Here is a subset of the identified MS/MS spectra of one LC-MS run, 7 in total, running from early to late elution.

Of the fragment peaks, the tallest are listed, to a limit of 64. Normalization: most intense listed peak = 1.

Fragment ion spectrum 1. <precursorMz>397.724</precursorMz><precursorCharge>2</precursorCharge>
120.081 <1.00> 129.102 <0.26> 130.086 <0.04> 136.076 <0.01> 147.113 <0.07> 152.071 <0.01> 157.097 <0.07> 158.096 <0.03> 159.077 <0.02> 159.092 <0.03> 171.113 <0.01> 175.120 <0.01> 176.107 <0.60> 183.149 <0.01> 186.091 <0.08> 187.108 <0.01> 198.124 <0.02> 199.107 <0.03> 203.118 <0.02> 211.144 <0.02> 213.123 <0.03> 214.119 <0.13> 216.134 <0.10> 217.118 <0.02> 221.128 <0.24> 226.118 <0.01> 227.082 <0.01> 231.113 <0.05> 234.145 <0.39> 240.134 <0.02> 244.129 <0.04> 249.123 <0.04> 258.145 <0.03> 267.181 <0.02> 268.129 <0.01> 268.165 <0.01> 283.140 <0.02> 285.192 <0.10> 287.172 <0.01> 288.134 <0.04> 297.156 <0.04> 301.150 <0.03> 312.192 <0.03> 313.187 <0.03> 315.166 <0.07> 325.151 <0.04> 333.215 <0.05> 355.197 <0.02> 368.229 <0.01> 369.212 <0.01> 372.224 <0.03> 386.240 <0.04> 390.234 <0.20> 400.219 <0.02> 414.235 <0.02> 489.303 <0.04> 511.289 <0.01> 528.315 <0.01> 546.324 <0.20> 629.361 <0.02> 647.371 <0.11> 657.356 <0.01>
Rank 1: FTGVGVSK - confident
Peak annotations:
147.113 y1
234.145 y2
333.215 y3
390.234 y4
489.303 y5
546.324 y6
647.371 y7
249.123 b2
129.102 y1-H2O
130.086 y1-NH3
216.134 y2-H2O
217.118 y2-NH3
372.224 y4-H2O
187.108 y4-NH3(2+)
528.315 y6-H2O
629.361 y7-H2O
231.113 b2-H2O
288.134 b3-H2O
221.128 a2
157.097 int GV
159.077 int TG
214.119 int GVG
226.118 int GVS-H2O
240.134 int TGV-H2O
244.129 int GVS
258.145 int TGV
313.187 int GVGV
315.166 int TGVG
120.081 F immonium

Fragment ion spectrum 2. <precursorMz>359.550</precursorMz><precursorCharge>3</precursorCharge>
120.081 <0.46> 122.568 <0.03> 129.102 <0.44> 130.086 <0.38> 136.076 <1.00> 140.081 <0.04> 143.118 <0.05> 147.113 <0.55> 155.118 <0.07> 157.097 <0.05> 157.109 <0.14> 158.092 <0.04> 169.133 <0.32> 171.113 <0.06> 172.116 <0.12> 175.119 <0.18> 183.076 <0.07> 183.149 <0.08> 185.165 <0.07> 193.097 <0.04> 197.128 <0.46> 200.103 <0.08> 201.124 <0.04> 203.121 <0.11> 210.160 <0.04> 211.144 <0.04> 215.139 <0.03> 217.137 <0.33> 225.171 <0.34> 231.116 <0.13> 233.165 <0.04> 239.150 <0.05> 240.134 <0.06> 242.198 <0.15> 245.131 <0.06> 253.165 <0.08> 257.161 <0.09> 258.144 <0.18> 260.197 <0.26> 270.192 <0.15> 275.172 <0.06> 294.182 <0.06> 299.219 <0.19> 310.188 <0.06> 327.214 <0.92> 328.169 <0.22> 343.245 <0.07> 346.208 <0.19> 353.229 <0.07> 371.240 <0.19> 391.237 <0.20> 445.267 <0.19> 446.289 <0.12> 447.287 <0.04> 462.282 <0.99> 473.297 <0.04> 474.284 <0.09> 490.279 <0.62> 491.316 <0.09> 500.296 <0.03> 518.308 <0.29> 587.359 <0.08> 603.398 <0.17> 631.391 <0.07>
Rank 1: RIGYPVMIK - confident
Peak annotations:
147.113 y1
260.197 y2
391.237 y3
587.359 y5
294.182 y5(2+)
270.192 b2
327.214 b3
490.279 b4
129.102 y1-H2O
130.086 y1-NH3
253.165 b2-NH3
310.188 b3-NH3
242.198 a2
299.219 a3
462.282 a4
328.169 int PVM
136.076 Y immonium
Further peaks fit a co-eluting peptide: RLTFLVAQK/3 at m/z 359.23, with y2 275.172, y3 346.208, b3 371.240, b4 518.308, b5 631.391

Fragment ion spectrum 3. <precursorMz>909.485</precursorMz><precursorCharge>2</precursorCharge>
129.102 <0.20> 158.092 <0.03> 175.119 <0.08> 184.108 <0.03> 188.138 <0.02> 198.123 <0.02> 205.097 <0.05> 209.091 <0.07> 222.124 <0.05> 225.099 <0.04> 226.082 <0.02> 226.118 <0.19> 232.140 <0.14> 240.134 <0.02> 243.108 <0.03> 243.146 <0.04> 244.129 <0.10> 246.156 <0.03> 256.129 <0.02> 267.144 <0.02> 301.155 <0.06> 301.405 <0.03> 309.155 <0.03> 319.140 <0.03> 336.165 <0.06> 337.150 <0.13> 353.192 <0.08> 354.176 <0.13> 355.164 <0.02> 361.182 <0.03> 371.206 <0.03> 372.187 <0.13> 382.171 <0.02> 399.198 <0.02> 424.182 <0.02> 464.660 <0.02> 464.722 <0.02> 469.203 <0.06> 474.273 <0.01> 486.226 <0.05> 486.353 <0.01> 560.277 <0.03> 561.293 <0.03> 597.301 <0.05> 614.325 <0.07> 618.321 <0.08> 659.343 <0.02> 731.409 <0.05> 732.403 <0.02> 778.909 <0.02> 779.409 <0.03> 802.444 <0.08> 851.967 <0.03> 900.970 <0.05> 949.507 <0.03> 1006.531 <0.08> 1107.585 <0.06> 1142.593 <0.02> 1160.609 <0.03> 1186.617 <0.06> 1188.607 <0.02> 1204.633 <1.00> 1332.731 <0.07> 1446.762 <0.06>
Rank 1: DKQNKPTGFALGSIEGR - confident
Peak annotations:
175.119 y1
232.140 y2
361.182 y3
474.273 y4
561.293 y5
618.321 y6
731.409 y7
802.444 y8
949.507 y9
1006.531 y10
1107.585 y11
1204.633 y12
1332.731 y13
1446.762 y14
851.967 y16(2+)
244.129 b2
372.187 b3
486.226 b4
614.325 b5
158.092 y1-NH3
1186.617 y12-H2O
778.909 y15-H2O(2+)
779.409 y15-NH3(2+)
226.118 b2-H2O
354.176 b3-H2O
355.164 b3-NH3
469.203 b4-NH3
597.301 b5-NH3
900.970 p-NH3(2+)
205.097 int GF
243.108 int QN
243.146 int NK
256.129 int PTG
371.206 int KQN

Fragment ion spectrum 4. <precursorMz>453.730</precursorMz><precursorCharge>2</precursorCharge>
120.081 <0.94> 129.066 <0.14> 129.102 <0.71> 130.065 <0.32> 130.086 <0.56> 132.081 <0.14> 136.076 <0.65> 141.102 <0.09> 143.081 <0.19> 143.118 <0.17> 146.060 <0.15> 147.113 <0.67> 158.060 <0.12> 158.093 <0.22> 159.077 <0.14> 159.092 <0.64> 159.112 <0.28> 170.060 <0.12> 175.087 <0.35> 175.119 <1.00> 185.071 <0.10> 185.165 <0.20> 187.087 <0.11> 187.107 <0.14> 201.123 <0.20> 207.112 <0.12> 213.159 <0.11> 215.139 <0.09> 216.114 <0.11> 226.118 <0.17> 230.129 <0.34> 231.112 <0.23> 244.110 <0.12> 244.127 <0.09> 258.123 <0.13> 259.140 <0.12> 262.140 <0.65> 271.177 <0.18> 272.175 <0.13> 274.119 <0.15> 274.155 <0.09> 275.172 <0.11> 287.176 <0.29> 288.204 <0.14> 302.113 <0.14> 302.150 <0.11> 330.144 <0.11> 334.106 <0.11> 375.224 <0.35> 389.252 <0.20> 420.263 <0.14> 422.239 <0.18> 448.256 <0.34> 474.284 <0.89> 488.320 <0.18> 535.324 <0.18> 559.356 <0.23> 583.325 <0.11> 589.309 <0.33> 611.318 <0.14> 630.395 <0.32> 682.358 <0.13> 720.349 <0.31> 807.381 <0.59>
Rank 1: VSMDWLR - confident
Peak annotations:
175.119 y1
288.204 y2
474.284 y3
589.309 y4
720.349 y5
807.381 y6
187.107 b2
158.093 y1-NH3
271.177 y2-NH3
159.112 a2
334.106 int SMD
159.092 W immonium

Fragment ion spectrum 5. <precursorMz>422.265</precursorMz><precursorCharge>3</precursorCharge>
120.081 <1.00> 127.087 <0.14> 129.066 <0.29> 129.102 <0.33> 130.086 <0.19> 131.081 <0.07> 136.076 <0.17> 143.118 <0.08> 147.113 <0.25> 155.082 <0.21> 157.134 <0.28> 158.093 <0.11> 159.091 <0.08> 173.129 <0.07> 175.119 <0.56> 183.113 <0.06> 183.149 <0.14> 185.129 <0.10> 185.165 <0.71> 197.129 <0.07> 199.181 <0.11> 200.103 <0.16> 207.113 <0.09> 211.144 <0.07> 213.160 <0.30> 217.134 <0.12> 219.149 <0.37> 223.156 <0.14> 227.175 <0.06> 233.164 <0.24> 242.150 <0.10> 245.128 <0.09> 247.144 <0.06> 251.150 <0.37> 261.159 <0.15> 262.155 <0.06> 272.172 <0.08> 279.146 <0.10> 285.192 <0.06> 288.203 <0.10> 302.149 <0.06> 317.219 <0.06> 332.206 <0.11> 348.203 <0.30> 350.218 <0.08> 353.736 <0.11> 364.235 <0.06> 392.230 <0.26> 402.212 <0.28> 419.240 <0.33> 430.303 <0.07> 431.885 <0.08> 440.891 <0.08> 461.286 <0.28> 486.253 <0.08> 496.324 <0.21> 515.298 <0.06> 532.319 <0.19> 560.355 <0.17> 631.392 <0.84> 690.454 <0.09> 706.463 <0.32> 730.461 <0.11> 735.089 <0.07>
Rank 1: AGAIFVPIHLVK - fairly confident
Peak annotations:
147.113 y1
496.324 y4
706.463 y6
353.736 y6(2+)
129.066 b2
200.103 b3
129.102 y1-H2O
130.086 y1-NH3
560.355 y10-NH3(2+)
242.150 int GAI
348.203 int PIH
350.218 int HLV
364.235 int IHL
461.286 int PIHL
120.081 F immonium

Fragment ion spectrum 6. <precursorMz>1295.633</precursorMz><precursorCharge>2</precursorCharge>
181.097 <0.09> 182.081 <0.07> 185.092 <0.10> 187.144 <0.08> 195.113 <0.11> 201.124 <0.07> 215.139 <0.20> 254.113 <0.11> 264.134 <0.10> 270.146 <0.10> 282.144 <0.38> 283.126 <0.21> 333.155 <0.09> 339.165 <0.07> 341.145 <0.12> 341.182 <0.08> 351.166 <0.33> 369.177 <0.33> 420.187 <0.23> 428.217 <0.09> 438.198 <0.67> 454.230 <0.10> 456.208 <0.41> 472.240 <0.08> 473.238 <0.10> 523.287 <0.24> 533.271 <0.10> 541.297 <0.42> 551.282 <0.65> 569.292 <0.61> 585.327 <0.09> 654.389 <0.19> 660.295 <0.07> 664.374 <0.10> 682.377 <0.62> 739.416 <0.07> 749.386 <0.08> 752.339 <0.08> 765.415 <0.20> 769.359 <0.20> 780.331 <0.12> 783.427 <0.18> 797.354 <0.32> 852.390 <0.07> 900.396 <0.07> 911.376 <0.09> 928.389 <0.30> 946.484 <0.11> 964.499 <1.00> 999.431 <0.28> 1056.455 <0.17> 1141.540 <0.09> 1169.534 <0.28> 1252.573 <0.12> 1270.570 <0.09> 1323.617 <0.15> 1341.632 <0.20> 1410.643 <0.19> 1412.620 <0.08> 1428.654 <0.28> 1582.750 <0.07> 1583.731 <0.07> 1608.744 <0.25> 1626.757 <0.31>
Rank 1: SNSSGNLHMAGLTASPTPPSSSIITY - fairly confident
Peak annotations:
182.081 y1
283.126 y2
964.499 y9
660.295 b7
797.354 b8
928.389 b9
999.431 b10
1056.455 b11
1169.534 b12
1341.632 b14
1428.654 b15
1626.757 b17
946.484 y9-H2O
780.331 b8-NH3
911.376 b9-NH3
1252.573 b13-H2O
1323.617 b14-H2O
1410.643 b15-H2O
1608.744 b17-H2O
769.359 a8
900.396 a9
1141.540 a12
264.134 int PPS-H2O
282.144 int PPS
369.177 int PPSS
456.208 int PPSSS
472.240 int PSSSI
569.292 int PPSSSI
585.327 int PSSSII

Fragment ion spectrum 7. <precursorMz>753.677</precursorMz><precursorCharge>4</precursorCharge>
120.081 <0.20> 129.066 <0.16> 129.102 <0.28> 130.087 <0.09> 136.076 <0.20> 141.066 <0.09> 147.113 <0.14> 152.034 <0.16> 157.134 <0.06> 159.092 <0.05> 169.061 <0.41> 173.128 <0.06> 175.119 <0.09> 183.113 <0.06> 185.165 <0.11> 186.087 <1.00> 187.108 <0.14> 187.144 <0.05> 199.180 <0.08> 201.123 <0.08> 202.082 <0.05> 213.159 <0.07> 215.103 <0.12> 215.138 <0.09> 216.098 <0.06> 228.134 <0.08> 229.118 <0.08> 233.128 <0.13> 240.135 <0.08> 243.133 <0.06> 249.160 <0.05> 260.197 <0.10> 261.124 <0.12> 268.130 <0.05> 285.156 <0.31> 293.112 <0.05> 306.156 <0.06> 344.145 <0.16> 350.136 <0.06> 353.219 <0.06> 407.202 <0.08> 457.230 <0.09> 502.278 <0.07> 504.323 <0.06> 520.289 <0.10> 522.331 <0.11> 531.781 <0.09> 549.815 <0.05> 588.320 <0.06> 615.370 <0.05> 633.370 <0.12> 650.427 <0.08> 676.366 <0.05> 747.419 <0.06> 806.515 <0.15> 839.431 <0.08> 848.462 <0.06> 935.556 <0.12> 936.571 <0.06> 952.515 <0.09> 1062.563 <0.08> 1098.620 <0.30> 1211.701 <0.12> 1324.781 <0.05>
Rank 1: GQVLPAHTLLNTVDVELIYEGVKYVLK - fairly confident
Peak annotations:
147.113 y1
260.197 y2
522.331 y4
650.427 y5
806.515 y7
935.556 y8
1098.620 y9
549.815 y9(2+)
1211.701 y10
1324.781 y11
186.087 b2
285.156 b3
129.102 y1-H2O
130.087 y1-NH3
169.061 b2-NH3
268.130 b3-NH3
173.128 int TV-CO
183.113 int TV-H2O
185.165 int VL-CO
187.108 int VD-CO
187.144 int TL-CO
201.123 int TV
213.159 int VL
215.103 int VD
215.138 int TL
216.098 int NT
228.134 int QV
229.118 int VE
243.133 int EL
293.112 int YE
306.156 int PAH
344.145 int DVE
350.136 int YEG
407.202 int PAHT
457.230 int DVEL
520.289 int PAHTL
633.370 int PAHTLL
136.076 Y immonium

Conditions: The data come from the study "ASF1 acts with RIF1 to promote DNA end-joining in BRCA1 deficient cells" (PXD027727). Derived from Homo sapiens. Experimental condition: strain: HEK293T; material: cells; genotype: overexpression of SFB-tagged ASF1B; treatment: bait: SFB-ASF1B; extract: tandem affinity purification. Enzymatic digestion was performed using trypsin. Fragmentation by HCD; spectra measured on Q Exactive HF.